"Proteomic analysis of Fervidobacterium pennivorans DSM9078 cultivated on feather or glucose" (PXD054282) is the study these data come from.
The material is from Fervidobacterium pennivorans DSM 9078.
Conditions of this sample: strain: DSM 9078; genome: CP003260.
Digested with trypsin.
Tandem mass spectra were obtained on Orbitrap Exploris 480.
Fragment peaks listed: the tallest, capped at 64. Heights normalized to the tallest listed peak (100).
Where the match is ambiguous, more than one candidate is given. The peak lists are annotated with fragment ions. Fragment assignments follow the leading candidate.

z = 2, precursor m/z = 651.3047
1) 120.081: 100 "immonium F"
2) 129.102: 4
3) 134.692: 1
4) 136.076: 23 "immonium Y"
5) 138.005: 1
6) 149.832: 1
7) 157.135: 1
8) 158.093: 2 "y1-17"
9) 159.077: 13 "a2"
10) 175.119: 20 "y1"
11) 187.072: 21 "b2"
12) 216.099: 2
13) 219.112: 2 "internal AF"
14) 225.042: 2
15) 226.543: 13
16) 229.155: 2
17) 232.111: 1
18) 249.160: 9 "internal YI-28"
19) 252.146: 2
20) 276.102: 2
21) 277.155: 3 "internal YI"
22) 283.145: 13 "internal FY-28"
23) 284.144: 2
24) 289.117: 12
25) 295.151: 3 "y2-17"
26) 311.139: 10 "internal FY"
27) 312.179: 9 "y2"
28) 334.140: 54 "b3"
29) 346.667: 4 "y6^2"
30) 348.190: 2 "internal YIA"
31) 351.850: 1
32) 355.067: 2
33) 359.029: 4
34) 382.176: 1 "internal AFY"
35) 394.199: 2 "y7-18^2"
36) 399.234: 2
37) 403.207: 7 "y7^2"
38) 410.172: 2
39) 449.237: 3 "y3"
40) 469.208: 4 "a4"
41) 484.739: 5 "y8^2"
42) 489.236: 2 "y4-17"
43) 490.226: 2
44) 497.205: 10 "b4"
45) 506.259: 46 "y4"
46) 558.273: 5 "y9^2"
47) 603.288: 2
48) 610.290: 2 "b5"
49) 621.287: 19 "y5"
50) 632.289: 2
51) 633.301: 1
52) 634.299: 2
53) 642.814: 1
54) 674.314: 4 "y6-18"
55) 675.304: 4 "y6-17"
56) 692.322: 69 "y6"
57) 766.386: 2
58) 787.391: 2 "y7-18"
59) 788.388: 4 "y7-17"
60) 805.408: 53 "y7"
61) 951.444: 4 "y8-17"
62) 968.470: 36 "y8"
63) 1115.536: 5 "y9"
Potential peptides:
#1 DAFYIADGHHR (prob. 99%)
Modifications: none | Error: -0.0 ppm | Matched intensity: 89% | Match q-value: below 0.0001 | Observed mass: 1300.595 Da | Residues whose order the peaks leave open: D1-A2